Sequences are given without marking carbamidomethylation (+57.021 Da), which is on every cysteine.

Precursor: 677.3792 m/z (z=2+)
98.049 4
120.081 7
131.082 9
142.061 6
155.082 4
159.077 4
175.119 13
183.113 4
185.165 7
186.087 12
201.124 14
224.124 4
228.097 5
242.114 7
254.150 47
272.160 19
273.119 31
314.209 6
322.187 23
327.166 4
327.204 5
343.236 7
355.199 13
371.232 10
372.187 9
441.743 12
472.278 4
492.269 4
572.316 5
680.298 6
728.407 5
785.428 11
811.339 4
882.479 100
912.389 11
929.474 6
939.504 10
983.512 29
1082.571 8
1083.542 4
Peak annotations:
- 131.082: a_2+
- 155.082: internal-PG
- 159.077: b_2+
- 175.119: y_1+
- 183.113: internal-SL-H2O
- 201.124: internal-SL
- 254.150: b_3-H2O+
- 272.160: b_3+
- 314.209: internal-LVT
- 343.236: a_4+
- 355.199: internal-VTPG
- 371.232: b_4+
- 441.743: y_9++
- 472.278: b_5+
- 492.269: y_10++
- 572.316: y_5+
- 728.407: y_7+
- 785.428: y_8+
- 882.479: y_9+
- 983.512: b_11+
Candidate: ASLVTPGGVNSPVR
Est. probability: 0.99
PTMs: none
Elemental formula: C58H100N18O19
Mass error: +1.9 ppm
Matched intensity: 65%
Bond coverage: 9 of 13
Protein match: Glutamate-1-semialdehyde 2,1-aminomutase (hemL, A0ABY6IBV6)
Protein positions: 20-33
Taxon: Streptomyces peucetius
Measured neutral mass: 1352.744 Da

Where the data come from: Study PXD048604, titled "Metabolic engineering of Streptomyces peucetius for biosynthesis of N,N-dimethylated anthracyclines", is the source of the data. The sample comes from Streptomyces peucetius subsp. caesius. The proteins were cleaved with trypsin. Measured on Q Exactive HF (HCD).